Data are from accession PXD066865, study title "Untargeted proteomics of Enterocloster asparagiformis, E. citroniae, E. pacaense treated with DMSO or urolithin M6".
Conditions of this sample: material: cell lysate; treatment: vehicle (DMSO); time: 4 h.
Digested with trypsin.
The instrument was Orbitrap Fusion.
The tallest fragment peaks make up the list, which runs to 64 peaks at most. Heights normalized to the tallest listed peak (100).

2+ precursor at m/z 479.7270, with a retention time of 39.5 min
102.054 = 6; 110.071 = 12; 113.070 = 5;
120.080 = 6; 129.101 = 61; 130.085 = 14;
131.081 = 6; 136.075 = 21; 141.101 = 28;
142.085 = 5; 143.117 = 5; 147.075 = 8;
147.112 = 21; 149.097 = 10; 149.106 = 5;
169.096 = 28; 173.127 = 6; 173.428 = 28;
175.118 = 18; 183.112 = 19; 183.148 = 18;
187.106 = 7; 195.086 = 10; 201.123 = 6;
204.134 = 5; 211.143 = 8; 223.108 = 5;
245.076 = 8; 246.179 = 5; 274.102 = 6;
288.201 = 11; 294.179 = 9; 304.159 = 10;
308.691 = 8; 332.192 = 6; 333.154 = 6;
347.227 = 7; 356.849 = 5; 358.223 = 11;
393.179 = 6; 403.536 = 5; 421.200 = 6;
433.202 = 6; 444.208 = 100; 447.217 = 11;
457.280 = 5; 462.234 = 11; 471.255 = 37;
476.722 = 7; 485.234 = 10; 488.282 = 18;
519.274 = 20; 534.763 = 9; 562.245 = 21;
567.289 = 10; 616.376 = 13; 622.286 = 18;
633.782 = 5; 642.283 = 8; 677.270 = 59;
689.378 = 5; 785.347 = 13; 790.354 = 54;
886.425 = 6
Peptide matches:
1. APLDEEER	secure
Modifications: none
Molecular formula: C39H63N11O17
Monoisotopic mass: 957.4403 Da
Bonds covered: 7 of 7
Precursor neutral mass: 957.439 Da
Order not shown by the fragments: none
Fragment annotation: 102.054 is imm(E), 141.101 is a2, 169.096 is b2, 175.118 is y1, 304.159 is y2, 433.202 is y3, 444.208 is y7++, 562.245 is y4, 677.270 is y5, 790.354 is y6